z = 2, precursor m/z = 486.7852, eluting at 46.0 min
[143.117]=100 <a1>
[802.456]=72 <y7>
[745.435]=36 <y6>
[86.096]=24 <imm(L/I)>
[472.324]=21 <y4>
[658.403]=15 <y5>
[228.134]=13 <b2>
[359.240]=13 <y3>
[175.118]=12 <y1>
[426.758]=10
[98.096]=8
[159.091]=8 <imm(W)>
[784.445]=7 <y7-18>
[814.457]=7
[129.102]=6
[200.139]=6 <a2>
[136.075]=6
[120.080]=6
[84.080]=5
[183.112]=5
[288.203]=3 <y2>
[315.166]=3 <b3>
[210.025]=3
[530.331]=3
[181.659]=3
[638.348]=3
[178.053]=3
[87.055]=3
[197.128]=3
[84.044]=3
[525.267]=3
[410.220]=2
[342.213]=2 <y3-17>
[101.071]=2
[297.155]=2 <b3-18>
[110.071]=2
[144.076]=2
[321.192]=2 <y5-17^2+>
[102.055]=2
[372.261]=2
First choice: (cam)-LGSWLAIR
Estimated confidence: 80%
Precursor neutral mass: 971.556 Da

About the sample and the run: The sample was prepared from Mus musculus. Sample details: material: keratinocytes; genotype: Cre-inducible TurboID-MAP3K1 transgenic. The digest was prepared with trypsin. MS2 spectra: HCD, acquired on Orbitrap Eclipse.